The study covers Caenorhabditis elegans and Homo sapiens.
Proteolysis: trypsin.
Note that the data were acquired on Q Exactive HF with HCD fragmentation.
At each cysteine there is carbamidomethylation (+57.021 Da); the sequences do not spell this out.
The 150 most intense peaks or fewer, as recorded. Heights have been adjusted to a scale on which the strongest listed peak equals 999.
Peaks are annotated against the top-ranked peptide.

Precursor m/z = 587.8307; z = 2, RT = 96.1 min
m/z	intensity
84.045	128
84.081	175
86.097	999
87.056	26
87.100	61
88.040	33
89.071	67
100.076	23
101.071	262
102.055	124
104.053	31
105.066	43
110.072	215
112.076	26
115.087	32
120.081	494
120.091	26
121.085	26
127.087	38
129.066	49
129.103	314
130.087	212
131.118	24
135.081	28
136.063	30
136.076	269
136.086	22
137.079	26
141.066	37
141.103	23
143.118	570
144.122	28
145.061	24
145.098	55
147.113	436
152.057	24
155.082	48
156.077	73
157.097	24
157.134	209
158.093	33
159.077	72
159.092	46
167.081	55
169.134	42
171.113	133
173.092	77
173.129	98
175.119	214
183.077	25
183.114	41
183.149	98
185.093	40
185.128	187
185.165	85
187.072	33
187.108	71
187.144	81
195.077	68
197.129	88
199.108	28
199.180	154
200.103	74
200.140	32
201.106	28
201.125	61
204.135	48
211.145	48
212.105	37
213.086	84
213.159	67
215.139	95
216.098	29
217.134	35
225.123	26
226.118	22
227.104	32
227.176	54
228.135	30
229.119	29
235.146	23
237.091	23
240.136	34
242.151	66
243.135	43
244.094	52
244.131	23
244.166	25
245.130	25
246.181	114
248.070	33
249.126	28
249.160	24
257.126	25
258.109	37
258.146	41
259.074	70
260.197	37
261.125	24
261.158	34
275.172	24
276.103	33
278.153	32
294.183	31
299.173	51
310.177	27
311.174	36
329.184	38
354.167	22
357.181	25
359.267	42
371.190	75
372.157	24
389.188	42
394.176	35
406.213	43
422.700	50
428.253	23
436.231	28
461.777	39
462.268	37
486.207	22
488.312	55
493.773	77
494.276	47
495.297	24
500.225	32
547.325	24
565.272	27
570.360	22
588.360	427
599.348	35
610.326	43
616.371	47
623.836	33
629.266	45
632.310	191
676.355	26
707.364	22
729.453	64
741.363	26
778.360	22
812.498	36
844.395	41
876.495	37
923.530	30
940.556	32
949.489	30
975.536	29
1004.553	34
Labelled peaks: [(147.11, "y1"), (246.18, "y2"), (359.27, "y3"), (488.31, "y4"), (616.37, "y5"), (729.45, "y6"), (876.50, "y7"), (1004.55, "y8"), (171.11, "b2"), (299.17, "b3"), (129.10, "y1-H2O"), (130.09, "y1-NH3"), (599.35, "y5-NH3"), (812.50, "y7-CH4SO"), (940.56, "y8-CH4SO"), (493.77, "y8-H2O 2+"), (495.30, "b5-CH4SO"), (143.12, "a2"), (389.19, "internal IQM(ox)"), (84.05, "imm E-H2O"), (84.08, "imm K-NH3"), (86.10, "imm L/I"), (101.07, "imm Q"), (102.06, "imm E"), (104.05, "imm M"), (87.10, "imm L/I M+1"), (144.12, "a2 M+1"), (494.28, "y8-H2O 2+ M+1")]
Putative peptide: GIQM(ox)LQEIVK
Chance of being right: 0.99
Precursor error: +3.5 ppm
Backbone bonds with an ion: 8 of 9
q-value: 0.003
Precursor neutral mass: 1173.647 Da
Stretches of unproven order: G1-I2